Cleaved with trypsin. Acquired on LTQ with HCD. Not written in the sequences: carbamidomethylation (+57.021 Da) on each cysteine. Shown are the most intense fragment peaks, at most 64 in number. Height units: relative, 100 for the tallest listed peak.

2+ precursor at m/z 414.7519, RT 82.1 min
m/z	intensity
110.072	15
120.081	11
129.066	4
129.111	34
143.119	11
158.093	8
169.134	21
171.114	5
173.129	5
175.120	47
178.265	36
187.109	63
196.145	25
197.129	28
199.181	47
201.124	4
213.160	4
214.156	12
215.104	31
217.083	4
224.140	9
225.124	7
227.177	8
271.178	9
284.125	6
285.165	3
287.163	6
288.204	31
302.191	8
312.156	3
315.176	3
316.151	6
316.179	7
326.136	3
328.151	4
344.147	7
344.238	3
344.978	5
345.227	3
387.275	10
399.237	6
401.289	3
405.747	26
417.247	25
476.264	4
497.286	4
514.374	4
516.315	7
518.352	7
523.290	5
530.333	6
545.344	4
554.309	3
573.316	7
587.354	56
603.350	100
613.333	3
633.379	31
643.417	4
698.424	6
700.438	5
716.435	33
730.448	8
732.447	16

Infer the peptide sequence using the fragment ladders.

From precursor m/z 414.7519 and charge 2+, the neutral mass comes to 827.489 Da.

For the y series, read from the C-terminus and start from water plus a proton (19.018):
y1 175.120: +156.102 = R
y2 288.204: +113.084 = L/I
y3 417.247: +129.043 = E
y4 530.333: +113.086 = L/I
y5 587.354: +57.021 = G
y6 700.438: +113.084 = L/I
From the final y ion to the full peptide (MH+): 128.06 = Q

Match = QLGLEIR, mass (calc.) = 827.487 Da. Note that the steps do not separate L from I.

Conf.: confident, 99%
Marked peaks: 587.354 = y5, 175.120 = y1, 288.204 = y2, 405.747 = precursor-H2O++, 417.247 = y3, 214.156 = a2, 271.178 = a3, 224.140 = b2-H2O, 158.093 = y1-NH3, 225.124 = b2-NH3, 399.237 = y3-H2O, 530.333 = y4, 700.438 = y6, 523.290 = b5-H2O
Probably co-isolated: VSELILR, 2+, precursor 415.26. Ions: 187.109 = b2, 316.151 = b3, 401.289 = y3, 514.374 = y4, 643.417 = y5, 730.448 = y6